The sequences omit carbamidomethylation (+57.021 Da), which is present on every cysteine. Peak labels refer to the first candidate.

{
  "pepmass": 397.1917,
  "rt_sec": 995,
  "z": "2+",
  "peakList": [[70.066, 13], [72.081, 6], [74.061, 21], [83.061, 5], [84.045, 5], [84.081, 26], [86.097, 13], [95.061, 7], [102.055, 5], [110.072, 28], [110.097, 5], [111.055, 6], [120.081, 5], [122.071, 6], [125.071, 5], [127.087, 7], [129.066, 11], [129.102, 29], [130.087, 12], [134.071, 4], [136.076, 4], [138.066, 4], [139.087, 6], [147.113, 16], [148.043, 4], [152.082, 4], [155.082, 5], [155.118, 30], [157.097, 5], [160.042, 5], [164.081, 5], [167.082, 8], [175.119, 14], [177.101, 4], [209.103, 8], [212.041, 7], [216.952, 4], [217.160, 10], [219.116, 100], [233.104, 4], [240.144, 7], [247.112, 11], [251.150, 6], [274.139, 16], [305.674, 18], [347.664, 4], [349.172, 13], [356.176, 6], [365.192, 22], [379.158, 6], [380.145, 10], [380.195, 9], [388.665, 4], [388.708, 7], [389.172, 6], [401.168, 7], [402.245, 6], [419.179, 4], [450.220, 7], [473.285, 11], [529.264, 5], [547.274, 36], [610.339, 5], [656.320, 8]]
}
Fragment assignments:
147.113	y(1)
349.172	y(3)
450.220	y(4)
547.274	y(5)
274.139	y(5) 2+
247.112	b(2)
129.102	y(1)-H2O
130.087	y(1)-NH3
529.264	y(5)-H2O
219.116	a(2)
365.192	precursor-CH4SO 2+
401.168	int(PTSD)
70.066	immonium P
72.081	immonium V
74.061	immonium T
84.081	immonium K-NH3
Peptide call: M[Oxidation]VPTSDK
Confidence in the match: 99%
Could also be: none found
Modifications: oxidation on M1 | Chemical formula: C32H56N8O13S | Error: +0.1 ppm | Explained intensity: 49% | Backbone bonds with an ion: 4 of 6 | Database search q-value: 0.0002 | Precursor neutral mass: 792.369 Da

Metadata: The sample derives from Mus musculus. Experimental condition: strain: C57BL/6; material: jejunum enterocytes. Protease used: trypsin. The data were collected using HCD fragmentation.